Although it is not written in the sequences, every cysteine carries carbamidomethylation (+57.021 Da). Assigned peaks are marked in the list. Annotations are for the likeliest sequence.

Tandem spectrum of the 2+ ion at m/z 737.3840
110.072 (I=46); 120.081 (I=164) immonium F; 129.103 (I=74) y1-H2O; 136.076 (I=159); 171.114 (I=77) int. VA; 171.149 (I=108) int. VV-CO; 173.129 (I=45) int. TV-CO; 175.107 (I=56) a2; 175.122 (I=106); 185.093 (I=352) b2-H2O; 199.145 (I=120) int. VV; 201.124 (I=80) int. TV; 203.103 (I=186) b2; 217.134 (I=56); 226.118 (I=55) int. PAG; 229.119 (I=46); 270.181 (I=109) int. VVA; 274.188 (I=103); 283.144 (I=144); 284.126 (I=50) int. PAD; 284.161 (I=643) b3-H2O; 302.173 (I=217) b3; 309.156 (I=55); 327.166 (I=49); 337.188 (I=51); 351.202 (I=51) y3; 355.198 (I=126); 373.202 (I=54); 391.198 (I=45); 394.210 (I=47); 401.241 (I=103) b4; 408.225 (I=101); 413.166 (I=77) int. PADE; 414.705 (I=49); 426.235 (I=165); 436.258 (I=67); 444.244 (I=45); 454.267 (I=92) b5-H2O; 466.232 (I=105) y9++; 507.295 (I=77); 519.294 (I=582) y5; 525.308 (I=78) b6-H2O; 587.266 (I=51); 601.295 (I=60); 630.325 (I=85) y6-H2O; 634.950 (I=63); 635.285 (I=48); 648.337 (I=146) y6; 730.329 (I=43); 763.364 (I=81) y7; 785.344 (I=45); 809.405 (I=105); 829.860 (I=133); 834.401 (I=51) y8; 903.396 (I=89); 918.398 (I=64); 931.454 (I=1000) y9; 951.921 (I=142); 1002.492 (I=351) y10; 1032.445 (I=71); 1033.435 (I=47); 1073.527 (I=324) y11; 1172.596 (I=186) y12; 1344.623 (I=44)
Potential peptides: {"TTVVAAPADEPAGFK": 0.99}
Modified residues: none | Molecular formula: C66H104N16O22 | Calculated monoisotopic mass: 1472.7511 Da | Error: +1.6 ppm | Explained intensity: 68% | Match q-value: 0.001 | Protein match: ATP synthase subunit alpha (atpA, Q0RDB2) | Protein positions: 233-247 | Taxon: Frankia alni | Precursor neutral mass: 1472.753 Da | Cleavage: one end was not made by the enzyme | Residues the ladder does not order: P11-A12, G13-K15

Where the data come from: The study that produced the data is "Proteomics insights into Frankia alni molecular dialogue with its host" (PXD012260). The specimen is from Frankia alni ACN14a. Protease used: trypsin. Run on Q Exactive.